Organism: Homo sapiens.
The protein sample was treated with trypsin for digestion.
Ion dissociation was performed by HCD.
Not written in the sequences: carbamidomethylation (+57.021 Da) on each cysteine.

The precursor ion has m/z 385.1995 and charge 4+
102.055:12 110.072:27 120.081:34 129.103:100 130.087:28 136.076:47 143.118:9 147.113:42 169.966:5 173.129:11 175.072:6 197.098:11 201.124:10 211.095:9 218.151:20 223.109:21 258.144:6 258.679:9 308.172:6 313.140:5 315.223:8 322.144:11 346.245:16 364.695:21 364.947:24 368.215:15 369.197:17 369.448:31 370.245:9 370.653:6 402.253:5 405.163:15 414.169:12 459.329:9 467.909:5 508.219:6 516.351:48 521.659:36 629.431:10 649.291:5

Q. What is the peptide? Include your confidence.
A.
1. M(ox)AEHSYSSLGLKAK (confident)

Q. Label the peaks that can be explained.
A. 147.113 = y1 +K | 218.151 = y2 +A | 346.245 = y3 +K | 459.329 = y4 +L | 516.351 = y5 +G | 258.679 = y5^2 | 629.431 = y6 +L | 315.223 = y6^2 | 402.253 = y8^2 +SS | 129.103 = y1-18 | 130.087 = y1-17 | 201.124 = y2-17 | 508.219 = b5-64 | 369.197 = p-64^4 | 258.144 = int. SLG | 370.245 = int. GLKA | 102.055 = Imm-E | 110.072 = Imm-H | 136.076 = Imm-Y

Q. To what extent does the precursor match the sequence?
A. The mass error is +5.4 ppm, as the calculated m/z is 385.1974.

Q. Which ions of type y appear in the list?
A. y1, y2, y3, y4, y5, y6 and y8.

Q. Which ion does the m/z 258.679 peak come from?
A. m/z 258.679 is labelled y5^2, which refers to the last 5 residues (GLKAK), charge 2+.

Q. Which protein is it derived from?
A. Acyl-coenzyme A synthetase ACSM2A, mitochondrial (ACSM2A, Q08AH3), residues 230 to 243; number of other genes with the same peptide: 1.